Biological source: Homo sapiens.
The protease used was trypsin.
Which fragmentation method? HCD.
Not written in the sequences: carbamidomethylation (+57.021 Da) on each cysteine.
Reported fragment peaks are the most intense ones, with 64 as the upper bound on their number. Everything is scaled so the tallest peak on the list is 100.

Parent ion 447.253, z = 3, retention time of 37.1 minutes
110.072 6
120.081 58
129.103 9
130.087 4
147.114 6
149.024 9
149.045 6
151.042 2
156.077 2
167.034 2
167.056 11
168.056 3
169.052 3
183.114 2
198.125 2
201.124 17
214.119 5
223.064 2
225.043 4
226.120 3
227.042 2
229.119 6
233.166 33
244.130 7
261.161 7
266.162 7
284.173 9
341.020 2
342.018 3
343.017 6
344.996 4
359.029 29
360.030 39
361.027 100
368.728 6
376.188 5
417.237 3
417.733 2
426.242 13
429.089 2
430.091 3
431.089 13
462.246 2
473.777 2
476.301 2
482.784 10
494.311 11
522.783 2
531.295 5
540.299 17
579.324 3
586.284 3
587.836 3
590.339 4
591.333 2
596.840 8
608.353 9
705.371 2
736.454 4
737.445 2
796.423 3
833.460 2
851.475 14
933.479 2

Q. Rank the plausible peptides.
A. FLDLN[Deamidated]KNPIHK
ID confidence: 0.99
Other contenders: none close

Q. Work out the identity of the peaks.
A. 147.11: y1+; 284.17: y2+; 494.31: y4+; 608.35: y5+; 736.45: y6+; 368.73: y6++; 851.48: y7+; 426.24: y7++; 482.78: y8++; 540.30: y9++; 596.84: y10++; 261.16: b2+; 376.19: b3+; 129.10: y1-H2O+; 130.09: y1-NH3+; 266.16: y2-H2O+; 476.30: y4-H2O+; 417.73: y7-NH3++; 531.30: y9-H2O++; 587.84: y10-H2O++; 586.28: b5-H2O+; 233.17: a2+; 201.12: internal LD-CO; 229.12: internal LD; 244.13: internal N[Deamidated]K; 462.25: internal NPIH; 110.07: imm(H); 120.08: imm(F)

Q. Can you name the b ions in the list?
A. b2 and b3.

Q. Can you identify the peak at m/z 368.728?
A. Ion: y6++. m/z: 368.728. Corresponds to the last 6 residues (KNPIHK), charge 2+.